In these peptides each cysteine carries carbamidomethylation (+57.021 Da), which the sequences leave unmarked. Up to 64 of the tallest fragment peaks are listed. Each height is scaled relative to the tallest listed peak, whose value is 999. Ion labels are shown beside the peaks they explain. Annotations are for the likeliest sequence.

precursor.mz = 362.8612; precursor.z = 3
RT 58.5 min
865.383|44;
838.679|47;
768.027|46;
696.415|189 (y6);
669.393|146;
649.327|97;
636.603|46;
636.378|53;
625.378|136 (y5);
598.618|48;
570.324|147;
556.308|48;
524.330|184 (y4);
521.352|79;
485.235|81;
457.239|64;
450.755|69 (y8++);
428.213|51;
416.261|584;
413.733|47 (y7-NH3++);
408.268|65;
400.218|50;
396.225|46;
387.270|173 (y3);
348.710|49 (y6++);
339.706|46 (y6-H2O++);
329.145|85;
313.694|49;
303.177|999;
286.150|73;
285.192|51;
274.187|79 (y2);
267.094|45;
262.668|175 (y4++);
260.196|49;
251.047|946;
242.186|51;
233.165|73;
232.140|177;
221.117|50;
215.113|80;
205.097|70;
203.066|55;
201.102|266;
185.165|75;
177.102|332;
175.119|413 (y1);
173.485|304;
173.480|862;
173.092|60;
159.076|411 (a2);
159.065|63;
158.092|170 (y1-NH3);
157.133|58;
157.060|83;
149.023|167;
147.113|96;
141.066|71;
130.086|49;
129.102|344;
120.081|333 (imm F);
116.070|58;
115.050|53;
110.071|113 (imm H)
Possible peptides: {"DAGFATHLVR": "99%"}
PTMs: none
Elemental formula: C48H75N15O14
Mass error: -0.0 ppm
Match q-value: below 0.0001
Protein match: 3-hydroxyisobutyryl-CoA hydrolase (CHLRE_06g278215v5, A8J8Y6)
Taxon: Chlamydomonas reinhardtii
Precursor neutral mass: 1085.562 Da
Probable second peptide in the scan: IKGVGDVLAGR/3 at m/z 362.22, with y2 232.140, b2 242.186, y3 303.177, y4 416.261, b6 570.324, b7 669.393

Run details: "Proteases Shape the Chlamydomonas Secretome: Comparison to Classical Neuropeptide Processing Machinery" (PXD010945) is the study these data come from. The material is from Chlamydomonas reinhardtii. Experimental condition: material: soluble secretome of mating gametes; extract: SDS-PAGE gel slice, tryptic digest. Enzyme used for proteolysis: trypsin. Instrument used: Orbitrap Fusion. Fragmentation used: HCD.